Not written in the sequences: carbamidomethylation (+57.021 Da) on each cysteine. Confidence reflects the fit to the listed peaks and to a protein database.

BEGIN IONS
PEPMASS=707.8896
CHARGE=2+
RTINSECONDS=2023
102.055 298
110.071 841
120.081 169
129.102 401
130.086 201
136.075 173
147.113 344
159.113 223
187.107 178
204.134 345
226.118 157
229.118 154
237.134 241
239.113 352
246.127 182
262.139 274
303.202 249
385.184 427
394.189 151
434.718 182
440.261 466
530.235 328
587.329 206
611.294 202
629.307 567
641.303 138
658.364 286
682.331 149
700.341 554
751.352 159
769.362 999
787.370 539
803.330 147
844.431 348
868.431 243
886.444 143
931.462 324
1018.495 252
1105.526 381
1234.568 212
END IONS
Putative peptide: VSNNHVLIYLDK
Probability: 55%
Precursor neutral mass: 1413.765 Da
Peaks accounted for: [(147.113, "y(1)"), (262.139, "y(2)"), (658.364, "y(11)++"), (187.107, "b(2)"), (129.102, "y(1)-H2O"), (130.086, "y(1)-NH3"), (159.113, "a(2)"), (110.071, "Imm-H"), (136.075, "Imm-Y")]

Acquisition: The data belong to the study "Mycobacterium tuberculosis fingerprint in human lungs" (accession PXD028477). The study's record names Homo sapiens and Mycobacterium tuberculosis H37Rv. Experimental condition: material: exhaled breath condensate; extract: total protein, trypsin digest. Peptides were generated by digestion with trypsin. Data were collected on Q Exactive HF-X.